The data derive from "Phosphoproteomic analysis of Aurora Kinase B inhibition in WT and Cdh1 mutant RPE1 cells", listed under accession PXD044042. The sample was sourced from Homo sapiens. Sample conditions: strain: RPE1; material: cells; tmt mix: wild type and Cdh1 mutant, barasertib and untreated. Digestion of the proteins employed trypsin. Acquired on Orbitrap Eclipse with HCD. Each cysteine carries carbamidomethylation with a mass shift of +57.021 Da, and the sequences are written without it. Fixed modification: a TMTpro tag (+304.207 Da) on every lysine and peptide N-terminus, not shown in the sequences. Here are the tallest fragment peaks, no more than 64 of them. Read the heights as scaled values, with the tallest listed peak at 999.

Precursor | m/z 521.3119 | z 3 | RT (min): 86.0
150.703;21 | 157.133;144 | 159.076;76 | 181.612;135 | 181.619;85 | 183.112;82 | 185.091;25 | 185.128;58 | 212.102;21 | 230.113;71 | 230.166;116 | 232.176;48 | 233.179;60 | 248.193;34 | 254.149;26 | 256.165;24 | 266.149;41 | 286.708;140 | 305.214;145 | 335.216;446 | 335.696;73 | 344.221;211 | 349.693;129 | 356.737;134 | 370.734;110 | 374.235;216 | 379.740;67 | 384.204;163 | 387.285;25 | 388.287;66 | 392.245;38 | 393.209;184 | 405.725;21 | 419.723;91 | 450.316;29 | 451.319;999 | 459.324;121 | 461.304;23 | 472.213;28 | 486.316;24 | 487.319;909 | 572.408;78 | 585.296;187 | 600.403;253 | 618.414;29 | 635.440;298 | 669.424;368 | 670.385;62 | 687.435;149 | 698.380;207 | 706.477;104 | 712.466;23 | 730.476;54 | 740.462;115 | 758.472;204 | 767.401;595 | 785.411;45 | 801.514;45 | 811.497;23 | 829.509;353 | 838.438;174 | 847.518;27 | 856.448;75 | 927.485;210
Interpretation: S[Phospho]LLSAALAK
Confidence: 0.99
Not ruled out: none in contention
Formula: C55[13C]14H123N12[15N]4O21P
Mass error: +0.1 ppm
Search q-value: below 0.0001
Source protein: PDZ domain-containing protein 8 (PDZD8, Q8NEN9)
Taxon: Homo sapiens
Precursor neutral mass: 1560.914 Da
Peak identities:
  451.319 y1
  635.440 y3
  706.477 y4
  472.213 b1
  585.296 b2
  698.380 b3
  785.411 b4
  856.448 b5
  927.485 b6
  618.414 y3-NH3
  847.518 y6-NH3
  487.319 b2-H3PO4
  600.403 b3-H3PO4
  687.435 b4-H3PO4
  767.401 b4-H2O
  758.472 b5-H3PO4
  838.438 b5-H2O
  829.509 b6-H3PO4
  670.385 a3
  157.133 int(AL-CO)
  159.076 int(SA)
  185.128 int(AL)
  212.102 int(SAA-H2O)
  230.113 int(SAA)
  256.165 int(AAL)
  305.214 whole tag